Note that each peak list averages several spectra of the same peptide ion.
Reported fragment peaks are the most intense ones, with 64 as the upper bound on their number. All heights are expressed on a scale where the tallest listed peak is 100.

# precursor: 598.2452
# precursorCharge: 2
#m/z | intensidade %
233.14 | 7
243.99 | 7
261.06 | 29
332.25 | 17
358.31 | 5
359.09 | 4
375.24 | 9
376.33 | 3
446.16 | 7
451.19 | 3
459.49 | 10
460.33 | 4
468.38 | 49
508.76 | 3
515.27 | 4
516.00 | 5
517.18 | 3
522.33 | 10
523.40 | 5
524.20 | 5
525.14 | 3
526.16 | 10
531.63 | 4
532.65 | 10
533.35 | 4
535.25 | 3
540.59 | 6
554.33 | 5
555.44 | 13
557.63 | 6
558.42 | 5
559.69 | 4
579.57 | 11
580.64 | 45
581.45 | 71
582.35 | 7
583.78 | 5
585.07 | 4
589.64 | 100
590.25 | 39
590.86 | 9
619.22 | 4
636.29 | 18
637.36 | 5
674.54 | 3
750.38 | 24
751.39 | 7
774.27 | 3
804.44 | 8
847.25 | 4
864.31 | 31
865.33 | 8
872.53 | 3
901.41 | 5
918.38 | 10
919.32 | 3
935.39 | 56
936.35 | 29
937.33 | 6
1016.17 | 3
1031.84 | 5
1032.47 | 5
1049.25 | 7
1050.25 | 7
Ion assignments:
y3 +NNK	375.24
y4 +M(+15.99)	522.33
y5 +N	636.29
y6 +N	750.38
y7 +N	864.31
y8 +A	935.39
y8^2	468.38
y9^2 +E	532.65
b3 +MEA	332.25
b4 +N	446.16
b9-NH3	1032.47
a2	233.14
b2 or y2	261.06
b8-NH3 or y8-NH3	918.38
prec-H2O^2	589.64
y3+i	376.33
y5+i	637.36
y6+i	751.39
y7+i	865.33
y8+i	936.35
Potential peptides:
1. MEANNNM(+15.99)NNK 0.99
Bond coverage: 7 of 9; Order not shown by the fragments: N8-K10

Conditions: The sample was sourced from Plasmodium falciparum. Peptides were fragmented with CID. MS2 resolution: low (0.5 m/z tolerance).